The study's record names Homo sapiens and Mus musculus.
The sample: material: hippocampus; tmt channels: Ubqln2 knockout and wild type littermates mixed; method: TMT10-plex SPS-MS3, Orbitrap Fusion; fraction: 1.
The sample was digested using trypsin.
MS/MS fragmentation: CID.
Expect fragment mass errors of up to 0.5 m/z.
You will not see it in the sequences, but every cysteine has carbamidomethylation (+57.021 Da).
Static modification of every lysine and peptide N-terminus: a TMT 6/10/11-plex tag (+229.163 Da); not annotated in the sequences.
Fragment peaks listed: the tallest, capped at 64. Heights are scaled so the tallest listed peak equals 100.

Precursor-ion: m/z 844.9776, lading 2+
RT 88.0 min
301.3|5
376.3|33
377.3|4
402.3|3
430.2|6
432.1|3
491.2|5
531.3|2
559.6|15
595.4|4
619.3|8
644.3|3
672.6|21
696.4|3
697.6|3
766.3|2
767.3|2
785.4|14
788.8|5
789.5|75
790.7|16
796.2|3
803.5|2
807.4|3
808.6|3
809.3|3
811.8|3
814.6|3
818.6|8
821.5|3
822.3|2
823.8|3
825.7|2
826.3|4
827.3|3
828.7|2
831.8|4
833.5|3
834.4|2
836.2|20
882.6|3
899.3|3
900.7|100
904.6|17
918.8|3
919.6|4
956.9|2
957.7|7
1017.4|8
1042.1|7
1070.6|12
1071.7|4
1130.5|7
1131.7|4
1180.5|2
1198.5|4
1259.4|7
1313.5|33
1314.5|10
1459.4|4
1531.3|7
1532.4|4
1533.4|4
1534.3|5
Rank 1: AEELLDGIQDK
Confidence: confident
Other contenders: -
Modified residues: only the fixed ones
Elemental formula: C68[13C]8H127N15[15N]2O25
Precursor error: +0.5 ppm
Share of listed intensity explained: 71%
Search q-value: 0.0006
Protein match: N-acetylneuraminate lyase (Npl, Q9DCJ9)
Position in protein: 155-165
Peak annotations:
- b1, 301.3
- y1, 376.3
- y1+i, 377.3
- a2, 402.3
- b2, 430.2
- y2, 491.2
- a3, 531.3
- b3, 559.6
- y3, 619.3
- a4, 644.3
- b4, 672.6
- b5, 785.4
- y5, 789.5
- prec-H2O^2, 836.2
- b6-H2O, 882.6
- b6, 900.7
- y6, 904.6
- y7, 1017.4
- b8, 1070.6
- b8+i, 1071.7
- b9-H2O, 1180.5
- b9, 1198.5
- b10, 1313.5
- b10+i, 1314.5